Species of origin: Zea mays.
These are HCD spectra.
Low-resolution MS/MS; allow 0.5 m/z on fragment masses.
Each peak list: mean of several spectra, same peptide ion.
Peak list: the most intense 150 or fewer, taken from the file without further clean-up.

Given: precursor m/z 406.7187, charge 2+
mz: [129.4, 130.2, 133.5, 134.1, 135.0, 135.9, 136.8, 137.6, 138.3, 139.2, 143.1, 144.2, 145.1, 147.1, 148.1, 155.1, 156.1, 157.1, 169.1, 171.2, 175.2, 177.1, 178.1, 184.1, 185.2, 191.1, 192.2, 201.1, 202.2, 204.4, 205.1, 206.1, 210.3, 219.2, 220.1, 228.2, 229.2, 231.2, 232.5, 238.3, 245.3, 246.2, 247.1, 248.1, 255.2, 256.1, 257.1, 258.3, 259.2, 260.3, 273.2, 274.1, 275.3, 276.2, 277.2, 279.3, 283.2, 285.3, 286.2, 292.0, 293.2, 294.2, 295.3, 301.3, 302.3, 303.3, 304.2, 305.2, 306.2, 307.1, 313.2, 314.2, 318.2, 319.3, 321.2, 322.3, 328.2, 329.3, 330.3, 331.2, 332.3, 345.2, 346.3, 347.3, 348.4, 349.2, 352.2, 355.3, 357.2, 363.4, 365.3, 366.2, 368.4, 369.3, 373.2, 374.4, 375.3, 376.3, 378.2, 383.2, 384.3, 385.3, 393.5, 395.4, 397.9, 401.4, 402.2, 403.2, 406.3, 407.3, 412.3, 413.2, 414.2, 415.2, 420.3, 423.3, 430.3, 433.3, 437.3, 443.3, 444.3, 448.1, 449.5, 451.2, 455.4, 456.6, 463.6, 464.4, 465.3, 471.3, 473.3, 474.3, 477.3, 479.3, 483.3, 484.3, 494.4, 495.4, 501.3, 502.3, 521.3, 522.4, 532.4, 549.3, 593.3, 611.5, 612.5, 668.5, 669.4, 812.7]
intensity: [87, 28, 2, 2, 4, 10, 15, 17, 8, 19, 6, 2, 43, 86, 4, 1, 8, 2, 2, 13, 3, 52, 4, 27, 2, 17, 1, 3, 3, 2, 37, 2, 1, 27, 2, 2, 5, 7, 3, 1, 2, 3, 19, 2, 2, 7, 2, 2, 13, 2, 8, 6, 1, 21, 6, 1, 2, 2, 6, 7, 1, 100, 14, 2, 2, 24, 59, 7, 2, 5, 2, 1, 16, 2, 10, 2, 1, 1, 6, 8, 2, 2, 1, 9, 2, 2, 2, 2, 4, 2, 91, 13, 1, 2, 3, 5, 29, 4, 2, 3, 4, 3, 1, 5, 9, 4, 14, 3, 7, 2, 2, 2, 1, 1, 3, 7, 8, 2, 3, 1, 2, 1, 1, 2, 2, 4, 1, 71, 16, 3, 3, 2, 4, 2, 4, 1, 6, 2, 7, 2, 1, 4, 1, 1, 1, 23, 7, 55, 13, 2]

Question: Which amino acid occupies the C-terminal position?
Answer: K, lysine.

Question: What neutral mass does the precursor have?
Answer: 811.423 Da, calculated as (m/z − 1.00728) × 2.

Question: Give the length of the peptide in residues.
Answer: The peptide is 8 residues long.

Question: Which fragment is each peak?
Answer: y1 +K = 147.1, y2 +F = 294.2, y3 +A = 365.3, y4 +V = 464.4, y5 +F = 611.5, y6 +G = 668.5, b2 +GS = 145.1, b4 +GF = 349.2, y2-H2O = 276.2, y3-H2O = 347.3, b3-H2O = 184.1, b4-H2O = 331.2, b5-H2O = 430.3, b6-H2O = 501.3, a4 = 321.2, prec-H2O²⁺ = 397.9, y3+i = 366.2, y4+i = 465.3, b6-H2O+i = 502.3, y5+i = 612.5, y6+i = 669.4

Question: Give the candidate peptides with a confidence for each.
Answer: GSGFVAFK
Assignment confidence: firm, 99%

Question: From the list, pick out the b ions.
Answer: b2 and b4.

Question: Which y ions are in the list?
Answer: y1, y2, y3, y4, y5 and y6.